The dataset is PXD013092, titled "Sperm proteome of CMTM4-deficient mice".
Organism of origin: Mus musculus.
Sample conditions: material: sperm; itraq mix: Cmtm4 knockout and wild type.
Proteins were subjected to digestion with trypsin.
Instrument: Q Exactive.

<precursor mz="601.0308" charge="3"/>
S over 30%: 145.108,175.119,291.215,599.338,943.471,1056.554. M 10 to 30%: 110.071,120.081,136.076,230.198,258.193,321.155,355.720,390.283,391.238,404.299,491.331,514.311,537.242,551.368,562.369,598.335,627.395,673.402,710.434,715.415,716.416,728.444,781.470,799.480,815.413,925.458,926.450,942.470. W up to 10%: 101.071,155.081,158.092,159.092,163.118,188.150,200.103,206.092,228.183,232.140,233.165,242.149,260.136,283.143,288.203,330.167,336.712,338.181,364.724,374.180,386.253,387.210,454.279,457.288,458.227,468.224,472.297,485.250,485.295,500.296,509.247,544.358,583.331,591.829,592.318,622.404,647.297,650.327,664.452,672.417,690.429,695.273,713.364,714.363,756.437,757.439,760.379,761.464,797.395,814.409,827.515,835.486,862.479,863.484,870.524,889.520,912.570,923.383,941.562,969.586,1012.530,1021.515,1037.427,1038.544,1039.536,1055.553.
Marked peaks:
291.22  y1 +K(+144.10)
390.28  y2 +V
491.33  y3 +T
562.37  y4 +A
690.43  y5 +Q
761.46  y6 +A
889.52  y8 +GA
258.19  b1 +(+144.10)-I
386.25  b2 +Q
514.31  b3 +Q
627.40  b4 +L
728.44  b5 +T
799.48  b6 +A
912.57  b7 +L
969.59  b8 +G
544.36  y4-H2O
672.42  y5-H2O
673.40  y5-NH3
336.71  y5-H2O(2+)
710.43  b5-H2O
781.47  b6-H2O
230.20  a1
200.10  int. GAA
242.15  int. ALG
101.07  imm Q
145.11  intact tag
Putative peptide: (+144.10)-IQQLTALGAAQATVK(+144.10)
How sure: 0.99
PTMs: an iTRAQ 4-plex tag on the N-terminus and an iTRAQ 4-plex tag on K15 | Formula: C74[13C]6H141N21[15N]2O23 | Calculated mass: 1800.0713 Da | Error: -0.4 ppm | Share of listed intensity explained: 33% | Cleavages seen: 14 of 14 | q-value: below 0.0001 | Observed mass: 1800.071 Da | Residues the ladder does not order: none